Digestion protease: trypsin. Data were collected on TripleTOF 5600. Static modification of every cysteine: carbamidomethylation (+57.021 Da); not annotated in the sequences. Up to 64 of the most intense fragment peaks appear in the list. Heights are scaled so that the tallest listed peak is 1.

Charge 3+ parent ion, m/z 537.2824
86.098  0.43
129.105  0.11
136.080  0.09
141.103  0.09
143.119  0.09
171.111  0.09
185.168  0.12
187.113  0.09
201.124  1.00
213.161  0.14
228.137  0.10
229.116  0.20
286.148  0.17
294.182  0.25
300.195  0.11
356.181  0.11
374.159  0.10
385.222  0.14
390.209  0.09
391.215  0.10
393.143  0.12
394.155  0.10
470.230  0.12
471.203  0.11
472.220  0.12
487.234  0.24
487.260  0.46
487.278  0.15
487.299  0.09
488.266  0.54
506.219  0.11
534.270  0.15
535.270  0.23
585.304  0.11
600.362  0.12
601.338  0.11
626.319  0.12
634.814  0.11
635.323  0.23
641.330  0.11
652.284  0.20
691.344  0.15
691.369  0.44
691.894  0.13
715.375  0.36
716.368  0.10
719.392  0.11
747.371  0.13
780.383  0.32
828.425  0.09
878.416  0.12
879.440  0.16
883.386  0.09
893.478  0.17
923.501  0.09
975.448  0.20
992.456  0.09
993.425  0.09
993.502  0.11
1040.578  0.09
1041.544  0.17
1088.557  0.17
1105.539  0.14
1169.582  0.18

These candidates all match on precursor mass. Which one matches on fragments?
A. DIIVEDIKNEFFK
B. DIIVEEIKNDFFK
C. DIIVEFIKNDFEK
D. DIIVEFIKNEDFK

Selected: D, DIIVEFIKNEDFK.

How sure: 99%
Identified fragments:
294.182 y2
652.284 y5
780.383 y6
893.478 y7
1169.582 y9
585.304 y9^2
691.369 y11^2
229.116 b2
601.338 b10^2
626.319 y10-NH3^2
201.124 a2
86.098 Imm-L/I